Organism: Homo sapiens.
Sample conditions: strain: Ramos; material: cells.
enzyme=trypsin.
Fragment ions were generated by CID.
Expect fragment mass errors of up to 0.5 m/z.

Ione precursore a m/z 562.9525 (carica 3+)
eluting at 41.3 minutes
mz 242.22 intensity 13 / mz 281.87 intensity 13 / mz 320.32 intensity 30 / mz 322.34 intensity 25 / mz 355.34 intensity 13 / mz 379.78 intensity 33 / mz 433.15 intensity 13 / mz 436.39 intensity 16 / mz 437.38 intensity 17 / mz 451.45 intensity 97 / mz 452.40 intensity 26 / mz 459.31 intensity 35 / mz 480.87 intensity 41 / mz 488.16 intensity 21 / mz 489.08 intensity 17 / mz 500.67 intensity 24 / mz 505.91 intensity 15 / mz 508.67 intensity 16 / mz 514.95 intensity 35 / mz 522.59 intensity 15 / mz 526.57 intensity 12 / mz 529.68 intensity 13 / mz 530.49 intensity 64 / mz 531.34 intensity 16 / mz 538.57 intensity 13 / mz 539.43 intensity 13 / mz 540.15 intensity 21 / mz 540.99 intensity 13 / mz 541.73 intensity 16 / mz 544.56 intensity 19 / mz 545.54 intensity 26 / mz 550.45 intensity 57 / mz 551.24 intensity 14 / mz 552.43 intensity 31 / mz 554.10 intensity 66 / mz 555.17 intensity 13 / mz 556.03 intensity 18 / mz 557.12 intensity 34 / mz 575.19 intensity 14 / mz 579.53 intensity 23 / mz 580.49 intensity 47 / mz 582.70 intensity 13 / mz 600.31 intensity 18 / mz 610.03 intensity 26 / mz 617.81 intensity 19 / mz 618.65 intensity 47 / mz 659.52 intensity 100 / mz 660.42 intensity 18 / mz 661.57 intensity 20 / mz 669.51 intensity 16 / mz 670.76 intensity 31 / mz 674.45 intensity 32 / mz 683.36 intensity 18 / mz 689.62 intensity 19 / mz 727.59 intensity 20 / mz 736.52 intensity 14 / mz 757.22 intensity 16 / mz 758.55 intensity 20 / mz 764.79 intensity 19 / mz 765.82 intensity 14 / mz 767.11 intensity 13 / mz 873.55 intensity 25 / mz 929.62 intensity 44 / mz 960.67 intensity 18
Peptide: [+304.2071]-SSTFSDVEAHFR
Probability: 0.99
Modified residues: a TMTpro tag on the N-terminus | Elemental formula: C68[13C]7H112N18[15N]2O24 | Theoretical neutral mass: 1685.8334 Da | Precursor mass error: +1.4 ppm | Backbone bonds with an ion: 9 of 11 | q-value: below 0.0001 | From protein: Zinc finger protein 280C (ZNF280C, Q8ND82) | Location: 422-433 | Neutral mass: 1685.836 Da
Fragment assignments: 322.34 is y2; 459.31 is y3; 530.49 is y4; 659.52 is y5; 758.55 is y6; 379.78 is y6 2+; 873.55 is y7; 437.38 is y7 2+; 960.67 is y8; 480.87 is y8 2+; 580.49 is b3; 727.59 is b4; 929.62 is b6; 514.95 is b7 2+; 579.53 is b8 2+; 757.22 is b11 2+; 505.91 is b7-H2O 2+; 674.45 is b10-H2O 2+; 451.45 is a2; 552.43 is a3; 557.12 is p-H2O 3+; 531.34 is y4 iso1; 660.42 is y5 iso1